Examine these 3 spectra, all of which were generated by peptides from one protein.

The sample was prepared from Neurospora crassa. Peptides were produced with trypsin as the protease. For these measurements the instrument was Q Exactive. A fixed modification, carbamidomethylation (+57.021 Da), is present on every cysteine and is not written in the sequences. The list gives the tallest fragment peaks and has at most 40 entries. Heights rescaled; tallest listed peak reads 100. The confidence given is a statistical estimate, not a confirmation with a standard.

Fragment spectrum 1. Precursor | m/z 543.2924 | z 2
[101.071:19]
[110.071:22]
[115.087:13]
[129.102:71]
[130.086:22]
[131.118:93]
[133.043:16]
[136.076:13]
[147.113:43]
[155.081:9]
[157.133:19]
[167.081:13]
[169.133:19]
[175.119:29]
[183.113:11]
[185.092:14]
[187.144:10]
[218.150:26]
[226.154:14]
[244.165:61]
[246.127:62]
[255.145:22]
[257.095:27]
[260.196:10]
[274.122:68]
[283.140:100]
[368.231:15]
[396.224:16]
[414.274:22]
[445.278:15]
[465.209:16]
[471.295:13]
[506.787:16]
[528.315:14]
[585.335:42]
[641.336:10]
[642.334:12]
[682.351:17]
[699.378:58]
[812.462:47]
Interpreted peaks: {"y1": 147.113, "y2": 218.150, "y4": 414.274, "y5": 471.295, "y6": 528.315, "y7": 585.335, "y8": 699.378, "y9": 812.462, "b2": 274.122, "y1-H2O": 129.102, "y1-NH3": 130.086, "y8-NH3": 682.351, "a2": 246.127, "immonium C(cam)": 133.043}
Candidates, best first:
1. LCLNGGGPVAK: 0.99

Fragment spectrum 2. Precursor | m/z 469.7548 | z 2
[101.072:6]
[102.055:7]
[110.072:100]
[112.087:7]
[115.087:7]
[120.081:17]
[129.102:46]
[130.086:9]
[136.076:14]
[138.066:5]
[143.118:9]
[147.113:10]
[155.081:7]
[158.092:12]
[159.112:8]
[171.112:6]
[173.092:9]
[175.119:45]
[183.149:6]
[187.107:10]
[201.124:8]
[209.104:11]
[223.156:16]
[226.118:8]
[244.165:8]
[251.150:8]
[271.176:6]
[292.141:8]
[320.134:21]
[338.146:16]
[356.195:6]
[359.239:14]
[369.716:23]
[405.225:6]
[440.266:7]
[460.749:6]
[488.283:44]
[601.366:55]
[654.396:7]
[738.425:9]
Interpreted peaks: {"y1": 175.119, "y3": 359.239, "y4": 488.283, "y5": 601.366, "y6": 738.425, "y6++": 369.716, "b3": 338.146, "b4++": 226.118, "y1-NH3": 158.092, "y2-NH3": 271.176, "b3-H2O": 320.134, "a1": 102.055, "a2": 173.092, "parent-H2O++": 460.749, "internal AH": 209.104, "internal HI-CO": 223.156, "internal HI": 251.150, "immonium H": 110.072, "immonium R-NH3": 112.087}
Candidates, best first:
1. EAHIEALR: 0.99

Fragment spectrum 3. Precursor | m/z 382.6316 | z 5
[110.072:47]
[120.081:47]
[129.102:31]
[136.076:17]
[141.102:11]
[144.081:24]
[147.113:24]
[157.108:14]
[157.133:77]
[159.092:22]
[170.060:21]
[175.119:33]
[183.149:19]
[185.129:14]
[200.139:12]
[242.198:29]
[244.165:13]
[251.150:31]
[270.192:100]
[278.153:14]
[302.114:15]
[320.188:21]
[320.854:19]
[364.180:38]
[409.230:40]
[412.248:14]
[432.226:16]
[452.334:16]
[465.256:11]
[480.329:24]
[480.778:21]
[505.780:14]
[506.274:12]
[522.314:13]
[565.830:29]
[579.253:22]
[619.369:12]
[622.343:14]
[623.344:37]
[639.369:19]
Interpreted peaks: {"y1": 175.119, "y5": 639.369, "y5++": 320.188, "y7++": 412.248, "y8++": 480.778, "y8+++": 320.854, "y10++": 565.830, "y11++": 623.344, "b2": 270.192, "b4": 480.329, "y1-H2O": 157.108, "y5-NH3": 622.343, "a2": 242.198, "a4": 452.334, "internal LA-CO": 157.133, "internal LA": 185.129, "internal LH": 251.150, "internal PPNR": 465.256, "immonium H": 110.072}
Candidates, best first:
1. RIPLAIDGLHAIPPNRR: 0.99

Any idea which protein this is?
Acyl-CoA synthetase (NCU04380, Q7RZ92).

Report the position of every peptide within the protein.
RIPLAIDGLHAIPPNRR (36-52), EAHIEALR (232-239), LCLNGGGPVAK (436-446).

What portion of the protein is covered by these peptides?
Of 706 residues, they cover 36 (5%).